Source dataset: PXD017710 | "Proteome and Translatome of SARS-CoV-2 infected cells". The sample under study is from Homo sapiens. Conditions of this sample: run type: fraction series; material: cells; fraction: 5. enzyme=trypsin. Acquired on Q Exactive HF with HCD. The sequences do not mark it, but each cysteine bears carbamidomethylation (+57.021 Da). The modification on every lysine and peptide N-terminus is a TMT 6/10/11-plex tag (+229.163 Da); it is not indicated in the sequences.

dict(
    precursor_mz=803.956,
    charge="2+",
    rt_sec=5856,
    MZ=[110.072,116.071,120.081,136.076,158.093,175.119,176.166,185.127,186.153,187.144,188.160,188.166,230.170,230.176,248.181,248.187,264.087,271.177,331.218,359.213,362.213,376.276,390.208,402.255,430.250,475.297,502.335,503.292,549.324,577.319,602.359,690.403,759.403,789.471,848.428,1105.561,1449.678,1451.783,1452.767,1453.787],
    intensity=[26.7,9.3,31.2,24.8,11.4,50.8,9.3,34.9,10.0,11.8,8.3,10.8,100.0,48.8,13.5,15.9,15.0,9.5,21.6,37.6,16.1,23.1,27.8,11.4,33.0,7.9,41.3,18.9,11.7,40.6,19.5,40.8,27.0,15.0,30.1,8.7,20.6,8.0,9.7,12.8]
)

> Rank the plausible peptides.
EAFLVNSDLTLR
Probability correct: 99%

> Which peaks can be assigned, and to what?
120.081,F immonium
158.093,y1-NH3
175.119,y1
230.170,cleaved tag
271.177,y2-NH3
331.218,a1
359.213,b1
402.255,a2
430.250,b2
502.335,y4
549.324,a3
577.319,b3
690.403,b4
789.471,b5

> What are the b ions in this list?
b1, b2, b3, b4 and b5.

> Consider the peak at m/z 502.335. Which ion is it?
The ion y4 gives the peak at m/z 502.335; it corresponds to the last 4 residues (LTLR), charge 1+.

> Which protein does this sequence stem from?
Origin recognition complex subunit 2 (ORC2, Q13416), residues 522 to 533.